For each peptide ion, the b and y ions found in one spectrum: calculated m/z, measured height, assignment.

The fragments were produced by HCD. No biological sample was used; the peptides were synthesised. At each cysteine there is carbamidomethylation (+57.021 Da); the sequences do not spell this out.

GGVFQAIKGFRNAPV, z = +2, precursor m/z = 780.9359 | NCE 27
214.119 204 b3
215.139 436 y2
286.176 38 y3
361.187 151 b4
400.219 14 y4
444.756 16 y8^2
489.246 103 b5
501.298 14 y9^2
536.817 50 y10^2
556.320 137 y5
560.283 389 b6
581.330 39 b11^2
600.846 164 y11^2
638.352 103 b12^2
673.367 301 b7
673.870 659 b13^2
674.380 905 y12^2
703.389 112 y6
722.396 93 b14^2
723.914 74 y13^2
752.425 39 y14^2
760.410 999 y7
801.462 38 b8
858.483 101 b9
888.505 764 y8
1001.589 383 y9
1005.552 67 b10
1072.626 430 y10
1161.653 39 b11
1200.685 179 y11
1275.696 21 b12
1346.733 131 b13
1347.753 120 y12

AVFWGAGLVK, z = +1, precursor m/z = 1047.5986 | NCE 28
246.181 123 y2
318.181 268 b3
359.265 153 y3
416.287 759 y4
487.324 366 y5
504.261 114 b4
544.345 885 y6
561.282 265 b5
632.319 419 b6
689.341 687 b7
730.425 779 y7
802.425 999 b8
877.493 605 y8
901.493 388 b9

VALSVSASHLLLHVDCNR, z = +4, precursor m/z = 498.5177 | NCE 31
171.113 355 b2
175.119 33 y1
225.100 23 y3^2
284.197 22 b3
371.229 10 b4
400.677 91 y6^2
426.224 36 y10^3
449.193 134 y3
455.235 41 y11^3
457.219 13 y7^2
478.914 54 y12^3
507.925 253 y13^3
513.761 25 y8^2
540.947 241 y14^3
564.219 155 y4
569.958 249 y15^3
570.303 275 y9^2
607.653 107 y16^3
631.332 54 y17^3
638.833 150 y10^2
663.288 236 y5
682.349 266 y11^2
717.867 209 y12^2
761.383 999 y13^2
800.347 243 y6
810.917 280 y14^2
854.433 520 y15^2
913.431 165 y7
1026.515 170 y8
1139.599 68 y9

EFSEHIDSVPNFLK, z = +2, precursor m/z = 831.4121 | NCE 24
147.113 170 y1
260.197 172 y2
277.118 58 b2
364.150 28 b3
407.265 83 y3
493.193 22 b4
521.308 24 y4
585.319 417 y10^2
618.361 999 y5
628.283 58 b11^2
630.252 274 b5
649.841 64 y11^2
693.357 242 y12^2
701.817 552 b12^2
717.429 80 y6
743.336 381 b6
766.891 221 y13^2
804.461 217 y7
858.363 184 b7
919.488 577 y8
945.395 74 b8
1032.572 383 y9
1044.463 497 b9
1169.631 233 y10
1255.559 115 b11
1298.674 34 y11
1402.627 136 b12
1515.711 107 b13

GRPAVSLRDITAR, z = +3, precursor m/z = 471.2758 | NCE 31
175.119 137 y1
214.130 172 b2
246.156 17 y2
284.664 17 b6^2
341.206 6 b7^2
347.204 53 y3
382.220 33 b4
419.256 47 b8^2
422.754 14 y7^2
460.288 107 y4
466.270 59 y8^2
476.770 157 b9^2
481.288 64 b5
515.804 61 y9^2
533.312 32 b10^2
551.322 84 y10^2
568.320 72 b6
575.315 132 y5
583.836 78 b11^2
599.849 999 y11^2
619.354 138 b12^2
681.404 21 b7
731.416 22 y6

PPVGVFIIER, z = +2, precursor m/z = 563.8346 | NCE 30
175.119 260 y1
195.113 80 b2
294.181 116 b3
351.203 57 b4
417.246 53 y3
417.248 53 y7^2
450.271 63 b5
466.782 36 y8^2
515.308 999 y9^2
530.330 99 y4
597.340 41 b6
677.398 324 y5
710.424 55 b7
776.466 77 y6
823.508 43 b8
833.488 677 y7
932.556 311 y8
952.550 39 b9
1029.609 531 y9

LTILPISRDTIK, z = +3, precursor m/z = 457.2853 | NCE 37
147.113 282 y1
215.139 537 b2
260.197 42 y2
328.223 21 b3
360.206 10 y6^2
361.245 68 y3
416.748 23 y7^2
465.274 774 y8^2
476.271 25 y4
521.816 115 y9^2
578.358 5 y10^2
628.882 4 y11^2
632.373 17 y5
719.405 299 y6
832.489 222 y7
929.541 999 y8
1009.604 3 b9
1042.625 119 y9

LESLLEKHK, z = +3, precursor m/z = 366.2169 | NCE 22
147.113 87 y1
206.637 9 y3^2
243.134 193 b2
271.158 3 y4^2
284.172 83 y2
327.700 51 y5^2
330.166 41 b3
384.242 55 y6^2
412.267 54 y3
427.758 870 y7^2
443.250 39 b4
475.769 15 b8^2
492.280 999 y8^2
541.309 101 y4
556.334 3 b5
654.393 137 y5
767.477 18 y6
854.509 4 y7

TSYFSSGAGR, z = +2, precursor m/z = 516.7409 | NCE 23
175.119 105 y1
189.087 410 b2
352.150 257 b3
360.199 137 y4
422.701 445 y8^2
447.231 291 y5
466.217 61 y9^2
534.263 999 y6
681.331 829 y7
844.395 553 y8

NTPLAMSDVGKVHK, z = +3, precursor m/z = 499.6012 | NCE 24
147.113 24 y1
216.098 156 b2
284.172 8 y2
334.216 26 y6^2
426.235 8 b4
435.246 5 y8^2
500.766 32 y9^2
536.284 70 y10^2
568.357 11 y5
592.826 41 y11^2
641.353 999 y12^2
667.425 7 y6
675.845 17 b13^2
869.484 25 y8
1071.562 25 y10